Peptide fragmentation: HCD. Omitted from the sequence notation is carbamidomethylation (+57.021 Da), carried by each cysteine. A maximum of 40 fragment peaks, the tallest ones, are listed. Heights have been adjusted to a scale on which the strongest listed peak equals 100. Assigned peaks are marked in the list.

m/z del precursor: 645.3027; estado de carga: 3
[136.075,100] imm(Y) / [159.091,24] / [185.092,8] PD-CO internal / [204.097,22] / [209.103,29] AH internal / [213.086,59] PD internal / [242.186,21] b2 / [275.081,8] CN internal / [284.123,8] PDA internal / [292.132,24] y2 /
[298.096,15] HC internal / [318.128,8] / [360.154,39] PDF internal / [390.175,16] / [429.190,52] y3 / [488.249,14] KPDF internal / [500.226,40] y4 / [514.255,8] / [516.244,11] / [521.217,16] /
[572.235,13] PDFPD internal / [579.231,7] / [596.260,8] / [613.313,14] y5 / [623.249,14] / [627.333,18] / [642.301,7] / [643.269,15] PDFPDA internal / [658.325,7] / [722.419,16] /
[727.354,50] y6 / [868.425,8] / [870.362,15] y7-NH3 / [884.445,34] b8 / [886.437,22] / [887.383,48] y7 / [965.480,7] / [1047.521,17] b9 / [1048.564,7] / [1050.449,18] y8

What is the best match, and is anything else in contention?
1) LKPDFPDAYCNLAHCL (99%)

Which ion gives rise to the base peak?
Peak at m/z 136.075, assigned imm(Y): the immonium ion of tyrosine.

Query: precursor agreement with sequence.
By calculation the m/z is 645.3027, which means an error of 0.0 ppm.

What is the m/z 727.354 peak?
m/z 727.354 is y6: the last 6 residues (NLAHCL), charge 1+.